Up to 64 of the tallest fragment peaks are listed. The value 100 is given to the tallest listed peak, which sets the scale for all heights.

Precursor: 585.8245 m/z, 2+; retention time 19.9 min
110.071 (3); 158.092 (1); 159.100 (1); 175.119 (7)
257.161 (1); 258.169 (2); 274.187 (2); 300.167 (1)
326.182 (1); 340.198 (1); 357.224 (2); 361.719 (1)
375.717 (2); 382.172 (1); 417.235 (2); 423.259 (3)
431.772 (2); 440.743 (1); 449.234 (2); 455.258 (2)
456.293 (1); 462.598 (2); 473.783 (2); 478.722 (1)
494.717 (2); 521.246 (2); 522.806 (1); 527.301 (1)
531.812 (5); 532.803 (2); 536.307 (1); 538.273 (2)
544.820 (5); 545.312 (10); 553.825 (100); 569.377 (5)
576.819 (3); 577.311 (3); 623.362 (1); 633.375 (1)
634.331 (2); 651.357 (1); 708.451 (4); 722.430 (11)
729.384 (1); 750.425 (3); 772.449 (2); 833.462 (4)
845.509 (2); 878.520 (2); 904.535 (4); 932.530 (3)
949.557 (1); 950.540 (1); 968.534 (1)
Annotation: 175.12 -> y1 +R, 274.19 -> y2 +V, 633.38 -> y5 +LVM[Oxidation], 382.17 -> b3 +[Acetyl]-TTH, 538.27 -> b4 +R, 651.36 -> b5 +L, 326.18 -> b5 2+, 750.43 -> b6 +V, 375.72 -> b6 2+, 449.23 -> b7 2+ +M[Oxidation], 158.09 -> y1-NH3, 257.16 -> y2-NH3, 357.22 -> y3-CH4SO, 456.29 -> y4-CH4SO, 569.38 -> y5-CH4SO, 772.45 -> y6-NH3, 455.26 -> y7-NH3 2+, 521.25 -> b4-NH3, 634.33 -> b5-NH3, 833.46 -> b7-CH4SO, 932.53 -> b8-CH4SO, 623.36 -> a5, 722.43 -> a6, 553.83 -> p-CH4SO 2+, 576.82 -> p-H2O 2+, 577.31 -> p-NH3 2+, 110.07 -> immonium H
Best candidate: [Acetyl]-TTHRLVM[Oxidation]VR 99%
Modifications: acetylation on the N-terminus and oxidation on M7; Error: +0.5 ppm; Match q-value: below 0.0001; Protein match: Phosphoglycerate mutase 2 (Pgam2, O70250); Organism: Mus musculus; Neutral mass: 1169.634 Da; Order not fixed by the main ion series: T1-H3

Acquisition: The specimen is from Mus musculus. Sample conditions: strain: C57BL/6J; material: quadriceps muscle; extract: TiO2 phosphopeptide enrichment (acetyl-lysine flow-through); sex: male; mixed groups: young, aged, aged + Corylin, pooled reference. Protease: trypsin. Note that the instrument was Orbitrap Fusion Lumos.